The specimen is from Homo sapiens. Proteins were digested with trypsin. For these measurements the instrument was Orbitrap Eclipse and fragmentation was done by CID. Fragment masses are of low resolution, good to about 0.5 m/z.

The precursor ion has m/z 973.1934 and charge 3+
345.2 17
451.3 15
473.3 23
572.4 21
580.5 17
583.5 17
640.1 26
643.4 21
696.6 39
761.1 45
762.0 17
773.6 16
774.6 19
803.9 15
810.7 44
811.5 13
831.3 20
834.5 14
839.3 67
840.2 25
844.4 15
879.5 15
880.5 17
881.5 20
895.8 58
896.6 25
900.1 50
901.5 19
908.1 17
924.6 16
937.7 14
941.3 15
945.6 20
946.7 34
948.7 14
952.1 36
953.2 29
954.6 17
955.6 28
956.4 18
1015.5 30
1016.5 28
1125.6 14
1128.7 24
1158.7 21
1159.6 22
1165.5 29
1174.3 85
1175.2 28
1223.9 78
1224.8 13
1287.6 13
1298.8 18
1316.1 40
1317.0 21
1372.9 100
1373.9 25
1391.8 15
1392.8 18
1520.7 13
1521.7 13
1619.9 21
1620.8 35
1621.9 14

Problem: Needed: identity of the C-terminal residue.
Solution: That is arginine (R).

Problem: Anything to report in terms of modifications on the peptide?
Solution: Yes, this peptide has a TMTpro tag on the N-terminus.

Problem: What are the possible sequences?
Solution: [+304.2071]-SMGGAVSAAELLEVGILDEQAVQGLR
Confidence in the match: very high, 99%

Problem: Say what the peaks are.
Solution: [(345.2, "y(3)"), (473.3, "y(4)"), (572.4, "y(5)"), (580.5, "b(3)"), (643.4, "y(6)"), (696.6, "b(12) 2+"), (761.1, "b(13) 2+"), (810.7, "b(14) 2+"), (839.3, "b(15) 2+"), (895.8, "b(16) 2+"), (941.3, "y(17) 2+"), (952.1, "b(17) 2+"), (1015.5, "y(9)"), (1128.7, "y(10)"), (1165.5, "b(10)"), (1287.6, "b(23) 2+"), (1298.8, "y(12)"), (1316.1, "b(24) 2+"), (1391.8, "b(12)"), (1520.7, "b(13)"), (1521.7, "b(13) iso1"), (1619.9, "b(14)")]

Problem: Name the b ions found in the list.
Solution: b3, b10, b12, b13, b14, b15, b16, b17, b23 and b24.

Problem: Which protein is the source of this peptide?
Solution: Epiplakin (EPPK1, P58107), residues 237 to 262.